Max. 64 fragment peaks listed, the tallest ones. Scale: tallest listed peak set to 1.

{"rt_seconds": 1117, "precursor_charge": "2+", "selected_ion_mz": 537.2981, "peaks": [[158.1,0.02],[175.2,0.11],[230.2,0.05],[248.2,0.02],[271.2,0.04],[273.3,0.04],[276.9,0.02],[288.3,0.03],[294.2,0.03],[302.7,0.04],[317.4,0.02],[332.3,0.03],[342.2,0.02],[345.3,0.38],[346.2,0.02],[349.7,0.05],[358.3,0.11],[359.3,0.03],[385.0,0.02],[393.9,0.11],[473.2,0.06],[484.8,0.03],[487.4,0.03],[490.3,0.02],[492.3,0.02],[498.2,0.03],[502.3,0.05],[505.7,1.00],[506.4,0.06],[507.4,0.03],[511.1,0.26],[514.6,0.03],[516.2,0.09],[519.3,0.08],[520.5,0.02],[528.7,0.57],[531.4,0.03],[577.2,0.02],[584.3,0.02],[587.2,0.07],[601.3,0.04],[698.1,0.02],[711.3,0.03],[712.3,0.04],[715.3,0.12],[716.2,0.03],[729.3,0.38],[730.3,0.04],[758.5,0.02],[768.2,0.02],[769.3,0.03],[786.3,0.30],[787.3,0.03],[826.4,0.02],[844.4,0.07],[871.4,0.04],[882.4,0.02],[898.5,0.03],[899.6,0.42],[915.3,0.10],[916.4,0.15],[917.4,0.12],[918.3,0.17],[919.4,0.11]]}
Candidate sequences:
- (+229.16)-DQNQALR (prob. 99%)
PTMs: a TMT 6/10/11-plex tag on the N-terminus | Elemental formula: C41[13C]4H77N14[15N]O15 | Mass error: -1.1 ppm | Explained intensity: 46% | Bond coverage: 6 of 6 | Protein: Vacuolar protein sorting-associated protein 8 homolog (Vps8, Q0P5W1) | Location: 179-185 | Protein's organism: Mus musculus | Precursor neutral mass: 1072.582 Da | Residues whose order the peaks leave open: none
Peak identities: 175.2 y1; 342.2 y3-NH3; 345.3 b1; 473.2 b2; 487.4 y4; 528.7 precursor-H2O^2+; 584.3 y5-NH3; 587.2 b3; 601.3 y5; 711.3 y6-H2O; 712.3 y6-NH3; 715.3 b4; 716.2 b4 iso1; 729.3 y6; 730.3 y6 iso1; 769.3 b5-NH3; 786.3 b5; 787.3 b5 iso1; 871.4 a6; 882.4 b6-NH3; 899.6 b6

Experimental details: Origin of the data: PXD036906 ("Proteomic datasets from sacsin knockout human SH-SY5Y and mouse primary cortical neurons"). Taxon: Mus musculus. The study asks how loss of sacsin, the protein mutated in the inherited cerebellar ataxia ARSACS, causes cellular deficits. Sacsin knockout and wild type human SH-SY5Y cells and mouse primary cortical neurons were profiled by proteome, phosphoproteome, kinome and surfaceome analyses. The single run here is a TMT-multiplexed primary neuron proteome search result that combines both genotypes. The digestion used trypsin. Note that fragmentation was by CID. Fragment m/z values are accurate only to about 0.5.